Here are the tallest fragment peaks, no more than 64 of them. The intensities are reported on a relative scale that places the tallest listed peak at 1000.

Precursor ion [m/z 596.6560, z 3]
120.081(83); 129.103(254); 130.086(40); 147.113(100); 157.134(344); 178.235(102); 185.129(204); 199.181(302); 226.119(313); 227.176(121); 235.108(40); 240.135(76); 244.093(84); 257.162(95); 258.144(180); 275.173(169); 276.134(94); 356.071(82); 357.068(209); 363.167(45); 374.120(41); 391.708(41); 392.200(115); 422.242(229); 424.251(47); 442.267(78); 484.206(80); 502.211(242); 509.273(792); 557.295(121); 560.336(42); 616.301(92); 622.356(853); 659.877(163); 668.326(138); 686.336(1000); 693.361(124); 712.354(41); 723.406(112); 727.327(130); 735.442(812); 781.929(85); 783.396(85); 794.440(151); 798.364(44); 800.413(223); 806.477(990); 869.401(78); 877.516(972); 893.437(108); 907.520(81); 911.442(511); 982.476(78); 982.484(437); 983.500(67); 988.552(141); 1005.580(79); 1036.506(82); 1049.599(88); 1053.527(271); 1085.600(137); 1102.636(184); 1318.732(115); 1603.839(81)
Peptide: ALKEDEPQAALLSFQK, probability 99%
Chemical formula: C80H130N20O26 | Mass error: -0.2 ppm | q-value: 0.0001 | Stretches of unproven order: A1-L2, K3-E4
Fragment annotation: 147.11 is y1, 275.17 is y2, 422.24 is y3, 509.27 is y4, 622.36 is y5, 735.44 is y6, 806.48 is y7, 877.52 is y8, 1005.58 is y9, 1102.64 is y10, 1603.84 is y14, 185.13 is b2, 442.27 is b4, 557.30 is b5, 686.34 is b6, 783.40 is b7, 392.20 is b7 2+, 911.44 is b8, 982.48 is b9, 1053.53 is b10, 129.10 is y1-H2O, 130.09 is y1-NH3, 257.16 is y2-H2O, 258.14 is y2-NH3, 988.55 is y9-NH3, 1085.60 is y10-NH3, 424.25 is b4-H2O, 668.33 is b6-H2O, 893.44 is b8-H2O, 1036.51 is b10-NH3, 157.13 is a2, 199.18 is LL-CO internal, 226.12 is PQ internal, 227.18 is LL internal, 235.11 is SF internal, 276.13 is FQ internal, 363.17 is SFQ internal, 374.12 is EDE internal, 120.08 is F immonium

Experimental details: Organisms in this study: Spodoptera frugiperda and Trichoplusia ni. Conditions of this sample: strain: High Five; material: cells; extract: tryptic peptides, high pH reversed-phase prefractionated; method: MaxQuant Andromeda peak list, HCD FTMS. Enzymatic digestion was performed using trypsin. Where isotope peaks gave a fragment's charge, it was converted to its singly charged m/z.